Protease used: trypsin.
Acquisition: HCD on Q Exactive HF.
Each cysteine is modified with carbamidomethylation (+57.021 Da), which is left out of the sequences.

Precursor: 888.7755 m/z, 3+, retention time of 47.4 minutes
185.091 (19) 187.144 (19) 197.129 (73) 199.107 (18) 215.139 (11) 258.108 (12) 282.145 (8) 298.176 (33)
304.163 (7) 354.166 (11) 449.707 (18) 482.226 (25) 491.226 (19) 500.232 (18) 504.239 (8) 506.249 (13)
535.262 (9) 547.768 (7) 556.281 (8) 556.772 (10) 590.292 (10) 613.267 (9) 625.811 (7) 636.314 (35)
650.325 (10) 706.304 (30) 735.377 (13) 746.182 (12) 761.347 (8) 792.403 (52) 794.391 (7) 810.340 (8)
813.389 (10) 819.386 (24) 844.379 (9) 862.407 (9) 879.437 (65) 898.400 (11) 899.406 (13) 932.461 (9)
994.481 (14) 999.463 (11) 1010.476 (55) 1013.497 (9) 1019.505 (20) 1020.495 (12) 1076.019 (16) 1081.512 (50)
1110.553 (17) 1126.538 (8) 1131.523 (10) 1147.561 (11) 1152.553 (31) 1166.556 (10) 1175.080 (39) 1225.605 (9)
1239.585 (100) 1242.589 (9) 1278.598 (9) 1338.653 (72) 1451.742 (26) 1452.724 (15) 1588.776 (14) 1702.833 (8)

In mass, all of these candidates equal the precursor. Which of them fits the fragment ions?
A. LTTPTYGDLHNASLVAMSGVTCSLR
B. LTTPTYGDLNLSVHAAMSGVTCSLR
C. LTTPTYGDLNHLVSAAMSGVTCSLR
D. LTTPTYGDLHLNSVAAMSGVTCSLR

Answer: C, LTTPTYGDLNHLVSAAMSGVTCSLR.

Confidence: confident
Interpreted peaks: [(535.262, "y4"), (636.314, "y5"), (735.377, "y6"), (792.403, "y7"), (879.437, "y8"), (1010.476, "y9"), (1081.512, "y10"), (1152.553, "y11"), (1239.585, "y12"), (1338.653, "y13"), (1451.742, "y14"), (1588.776, "y15"), (1702.833, "y16"), (994.481, "y19^2"), (1076.019, "y20^2"), (1126.538, "y21^2"), (1175.080, "y22^2"), (1225.605, "y23^2"), (215.139, "b2"), (862.407, "y8-NH3"), (1166.556, "y22-NH3^2"), (197.129, "b2-H2O"), (298.176, "b3-H2O"), (187.144, "a2"), (199.107, "int(TP)")]